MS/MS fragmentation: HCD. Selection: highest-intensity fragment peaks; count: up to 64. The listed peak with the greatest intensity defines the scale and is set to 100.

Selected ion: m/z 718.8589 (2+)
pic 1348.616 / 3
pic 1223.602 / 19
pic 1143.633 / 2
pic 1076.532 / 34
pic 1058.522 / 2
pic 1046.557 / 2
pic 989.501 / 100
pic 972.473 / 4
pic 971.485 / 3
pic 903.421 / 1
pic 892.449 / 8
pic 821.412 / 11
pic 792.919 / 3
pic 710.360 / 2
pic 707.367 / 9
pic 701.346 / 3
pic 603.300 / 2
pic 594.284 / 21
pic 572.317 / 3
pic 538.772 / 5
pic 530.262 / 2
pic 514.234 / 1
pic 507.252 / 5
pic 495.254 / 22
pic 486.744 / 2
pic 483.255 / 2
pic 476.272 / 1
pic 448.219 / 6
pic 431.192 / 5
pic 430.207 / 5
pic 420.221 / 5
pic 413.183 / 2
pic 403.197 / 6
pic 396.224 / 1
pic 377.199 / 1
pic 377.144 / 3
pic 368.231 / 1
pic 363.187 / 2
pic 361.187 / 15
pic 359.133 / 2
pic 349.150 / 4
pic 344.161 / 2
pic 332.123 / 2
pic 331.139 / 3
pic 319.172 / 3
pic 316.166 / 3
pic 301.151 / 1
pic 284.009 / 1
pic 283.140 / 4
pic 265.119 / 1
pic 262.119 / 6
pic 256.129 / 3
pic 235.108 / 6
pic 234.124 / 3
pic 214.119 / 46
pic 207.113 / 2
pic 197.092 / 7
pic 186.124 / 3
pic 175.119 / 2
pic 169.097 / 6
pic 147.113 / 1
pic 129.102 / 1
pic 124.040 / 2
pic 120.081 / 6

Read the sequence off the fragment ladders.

The precursor m/z of 718.8589 at charge 2+ translates to a neutral mass of 1435.703 Da.

y ladder (C-terminus first), start = water + proton (19.018):
y1 175.119: +156.101 = R
y3 319.172: +144.053 = a gap that fits G + S (order open)
y4 420.221: +101.049 = T
y5 507.252: +87.031 = S
y6 594.284: +87.032 = S
y7 707.367: +113.083 = L/I
y8 821.412: +114.045 = N
y9 892.449: +71.037 = A
y10 989.501: +97.052 = P
y11 1076.532: +87.031 = S
y12 1223.602: +147.070 = F
From the last y ion up to MH+: 213.11 = a gap that fits G + R, or N + V (order open)

The b series is read from the N-terminus and starts from a proton (1.007):
b2 214.119: +213.112 = a gap that fits G + R, or N + V (order open)
b3 361.187: +147.068 = F
b4 448.219: +87.032 = S

So far the sequence reads [213.112]FSPANLSST[144.053]R, with masses in place of the unread parts. L stands for leucine or isoleucine, which have the same mass.

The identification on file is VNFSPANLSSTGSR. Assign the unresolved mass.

213.112: VN, 213.111 by calculation
144.053: GS, 144.053 by calculation
Peptide mass: 1435.706 Da (calculated).

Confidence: confident
Fragment matches: 120.081 = imm(F); 169.097 = internal-PA; 175.119 = y1; 186.124 = a2; 197.092 = b2-NH3; 207.113 = internal-FS-CO; 214.119 = b2; 234.124 = internal-NF-CO; 235.108 = internal-FS; 256.129 = internal-SPA; 262.119 = internal-NF; 283.140 = internal-PAN; 319.172 = y3; 331.139 = internal-NFS-H2O; 344.161 = b3-NH3; 349.150 = internal-NFS; 361.187 = b3; 396.224 = internal-PANL; 403.197 = y4-NH3; 420.221 = y4; 430.207 = b4-H2O; 431.192 = b4-NH3; 448.219 = b4; 483.255 = internal-PANLS; 486.744 = y10-NH3 2+; 495.254 = y10 2+; 507.252 = y5; 530.262 = y11-NH3 2+; 538.772 = y11 2+; 594.284 = y6; 603.300 = y12-H2O 2+; 707.367 = y7; 821.412 = y8; 892.449 = y9; 971.485 = y10-H2O; 972.473 = y10-NH3; 989.501 = y10; 1058.522 = y11-H2O; 1076.532 = y11; 1223.602 = y12